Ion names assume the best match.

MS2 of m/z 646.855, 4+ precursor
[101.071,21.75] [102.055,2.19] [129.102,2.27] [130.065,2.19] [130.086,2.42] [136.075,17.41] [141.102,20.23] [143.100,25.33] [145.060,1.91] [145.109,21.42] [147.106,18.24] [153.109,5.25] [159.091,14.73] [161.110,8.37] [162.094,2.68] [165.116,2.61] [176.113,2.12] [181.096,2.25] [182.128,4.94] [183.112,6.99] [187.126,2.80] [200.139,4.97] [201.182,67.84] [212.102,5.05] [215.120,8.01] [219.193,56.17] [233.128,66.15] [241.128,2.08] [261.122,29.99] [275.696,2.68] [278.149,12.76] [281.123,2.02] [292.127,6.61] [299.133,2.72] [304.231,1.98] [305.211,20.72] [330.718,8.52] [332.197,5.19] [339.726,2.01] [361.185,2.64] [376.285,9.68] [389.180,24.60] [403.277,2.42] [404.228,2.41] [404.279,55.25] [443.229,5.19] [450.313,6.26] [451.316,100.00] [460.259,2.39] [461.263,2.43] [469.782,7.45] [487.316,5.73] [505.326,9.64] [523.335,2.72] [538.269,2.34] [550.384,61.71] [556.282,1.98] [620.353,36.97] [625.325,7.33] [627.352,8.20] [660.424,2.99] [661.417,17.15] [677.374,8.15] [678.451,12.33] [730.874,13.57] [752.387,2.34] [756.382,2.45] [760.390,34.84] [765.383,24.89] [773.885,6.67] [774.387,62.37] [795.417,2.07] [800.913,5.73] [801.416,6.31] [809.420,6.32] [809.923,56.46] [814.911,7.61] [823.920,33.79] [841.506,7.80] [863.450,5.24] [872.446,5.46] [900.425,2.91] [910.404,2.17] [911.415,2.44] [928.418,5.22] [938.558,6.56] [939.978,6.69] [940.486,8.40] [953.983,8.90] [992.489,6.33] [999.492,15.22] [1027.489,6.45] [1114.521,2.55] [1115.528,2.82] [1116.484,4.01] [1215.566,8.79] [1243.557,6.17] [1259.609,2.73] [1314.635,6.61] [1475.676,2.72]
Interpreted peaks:
y1: 451.316
internal PY-CO: 233.128
b11^2: 774.387
y2: 550.384
b1: 404.279
b3: 620.353
b12^2: 823.920
internal PY: 261.122
b11-H2O^2: 765.383
internal PYQ: 389.180
immonium Q: 101.071
tag ion: 305.211
immonium Y: 136.075
y3-NH3: 661.417
immonium W: 159.091
b10^2: 730.874
a1: 376.285
b2: 505.326
b14^2: 953.983
b4: 677.374
y4: 841.506
b12-H2O^2: 814.911
y5^2: 469.782
b8^2: 625.325
internal YQ: 292.127
y5: 938.558
b6: 992.489
b2-H2O: 487.316
b13^2: 872.446
b5: 863.450
internal PN: 212.102
internal PNS: 299.133
y2^2: 275.696
immonium E: 102.055
internal PNS-H2O: 281.123
y3^2: 339.726
Rank 1: (itraq8)-VTN(deam)GWETRPNSVPYQVK(itraq8)
Estimated confidence: 99%
Mods: an iTRAQ 8-plex tag on the N-terminus, deamidation on N3 and an iTRAQ 8-plex tag on K17 | Chemical formula: C102[13C]14H182N30[15N]2O34 | Theoretical neutral mass: 2583.3907 Da | Explained intensity: 56% | Cleavages seen: 14 of 16 | Neutral mass: 2583.391 Da

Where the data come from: The sample originates from Trichinella pseudospiralis. The sample: material: excretory-secretory products of muscle larvae; time: muscle larva stage; isolates mixed: USA, Australia, Russia (2 channels each). Proteins were cut into peptides with trypsin. MS/MS acquired on Q Exactive.